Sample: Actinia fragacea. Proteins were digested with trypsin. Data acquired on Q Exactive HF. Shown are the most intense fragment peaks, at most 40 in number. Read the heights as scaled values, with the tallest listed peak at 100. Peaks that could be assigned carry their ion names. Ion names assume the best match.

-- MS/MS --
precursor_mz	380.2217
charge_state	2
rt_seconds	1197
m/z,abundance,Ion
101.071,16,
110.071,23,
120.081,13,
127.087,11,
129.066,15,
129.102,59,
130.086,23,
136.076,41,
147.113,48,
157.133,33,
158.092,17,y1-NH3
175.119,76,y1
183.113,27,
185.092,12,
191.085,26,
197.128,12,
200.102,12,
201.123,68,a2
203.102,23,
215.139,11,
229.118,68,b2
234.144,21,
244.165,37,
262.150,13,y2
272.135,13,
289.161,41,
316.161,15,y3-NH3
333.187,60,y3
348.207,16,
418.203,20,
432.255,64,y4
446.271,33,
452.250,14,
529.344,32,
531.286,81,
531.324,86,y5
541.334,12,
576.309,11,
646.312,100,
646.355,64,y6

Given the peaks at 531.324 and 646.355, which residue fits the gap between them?
Gap: 115.031 | Match: aspartate (D) | Residue mass: 115.027

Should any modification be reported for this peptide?
No, none to report.

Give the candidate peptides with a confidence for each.
IDVVASR (99%)

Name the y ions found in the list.
y1, y2, y3, y4, y5 and y6.

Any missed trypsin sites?
It has none.